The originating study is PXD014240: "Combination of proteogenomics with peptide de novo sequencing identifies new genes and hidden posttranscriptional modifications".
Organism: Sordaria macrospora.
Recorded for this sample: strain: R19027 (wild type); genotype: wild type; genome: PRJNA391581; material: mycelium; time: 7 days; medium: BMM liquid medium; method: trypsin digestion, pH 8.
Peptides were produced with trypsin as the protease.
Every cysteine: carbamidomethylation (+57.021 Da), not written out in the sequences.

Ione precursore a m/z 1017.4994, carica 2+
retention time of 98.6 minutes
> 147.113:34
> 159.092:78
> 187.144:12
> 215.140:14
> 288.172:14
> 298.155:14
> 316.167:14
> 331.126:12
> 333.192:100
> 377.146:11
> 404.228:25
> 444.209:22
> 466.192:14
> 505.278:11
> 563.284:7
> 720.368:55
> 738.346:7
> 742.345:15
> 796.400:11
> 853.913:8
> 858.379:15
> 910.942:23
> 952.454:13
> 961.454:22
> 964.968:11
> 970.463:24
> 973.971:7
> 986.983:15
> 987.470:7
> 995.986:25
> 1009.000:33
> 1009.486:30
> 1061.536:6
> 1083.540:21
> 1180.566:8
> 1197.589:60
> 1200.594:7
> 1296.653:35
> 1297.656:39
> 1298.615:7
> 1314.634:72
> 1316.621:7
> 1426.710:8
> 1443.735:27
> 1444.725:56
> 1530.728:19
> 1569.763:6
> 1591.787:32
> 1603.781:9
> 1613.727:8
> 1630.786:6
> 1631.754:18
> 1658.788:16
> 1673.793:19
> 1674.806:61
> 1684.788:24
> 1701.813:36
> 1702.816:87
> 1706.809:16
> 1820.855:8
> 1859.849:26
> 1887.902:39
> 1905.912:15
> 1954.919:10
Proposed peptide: LTNDFFVNLLDTNTAWK plus a sodium ion in place of a proton (+21.982 Da), site not determined
Match probability: 90%
Measured neutral mass: 2032.984 Da
Fragment annotation: 147.113 y1, 159.092 imm. W, 187.144 a2, 215.140 b2, 316.167 y2-17, 331.126 int(TND), 333.192 y2, 377.146 int(NDF), 404.228 y3, 444.209 b4, 466.192 int(LD[Cation:Na]TN), 505.278 y4, 720.368 y6, 738.346 b6, 952.454 y8-18, 970.463 y8, 1009.000 precursor-17^2+, 1083.540 y9, 1180.566 y10-17, 1197.589 y10, 1296.653 y11, 1297.656 y11 M+1, 1314.634 b11, 1426.710 y12-17, 1443.735 y12, 1630.786 b14, 1684.788 b15-17, 1701.813 b15, 1887.902 b16